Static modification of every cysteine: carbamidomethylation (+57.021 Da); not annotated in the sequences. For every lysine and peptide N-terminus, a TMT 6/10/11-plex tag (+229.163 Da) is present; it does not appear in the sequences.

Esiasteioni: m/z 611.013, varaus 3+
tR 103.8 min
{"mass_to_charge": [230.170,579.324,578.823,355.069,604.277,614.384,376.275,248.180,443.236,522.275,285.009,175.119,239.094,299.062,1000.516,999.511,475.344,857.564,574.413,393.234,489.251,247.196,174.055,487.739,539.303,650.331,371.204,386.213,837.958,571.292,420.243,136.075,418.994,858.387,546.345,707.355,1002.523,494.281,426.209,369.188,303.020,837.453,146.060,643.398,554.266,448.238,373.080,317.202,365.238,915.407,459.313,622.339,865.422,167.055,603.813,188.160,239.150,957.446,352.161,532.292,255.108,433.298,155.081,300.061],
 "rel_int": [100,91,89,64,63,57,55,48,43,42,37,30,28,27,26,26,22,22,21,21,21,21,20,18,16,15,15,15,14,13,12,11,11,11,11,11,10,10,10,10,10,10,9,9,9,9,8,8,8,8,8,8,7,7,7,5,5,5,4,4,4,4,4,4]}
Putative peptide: SGDDVRN(deam)PSVVVK
Match confidence: 90%
Other possibilities: none
Mods: deamidation on N7; Calculated monoisotopic mass: 1830.0253 Da; Matched intensity: 31%; Observed mass: 1830.017 Da
Identified fragments: 230.170 whole tag | 604.277 b4 | 614.384 y9(2+) | 376.275 y1 | 475.344 y2 | 857.564 y6 | 574.413 y3 | 489.251 b3 | 487.739 b7(2+) | 371.204 int. DVR | 369.188 int. RN(deam)P | 317.202 b1 | 957.446 b7-NH3

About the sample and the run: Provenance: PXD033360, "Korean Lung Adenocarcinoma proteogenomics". Species: Homo sapiens. Protease for the digest: trypsin. MS2 spectra: HCD, acquired on Q Exactive.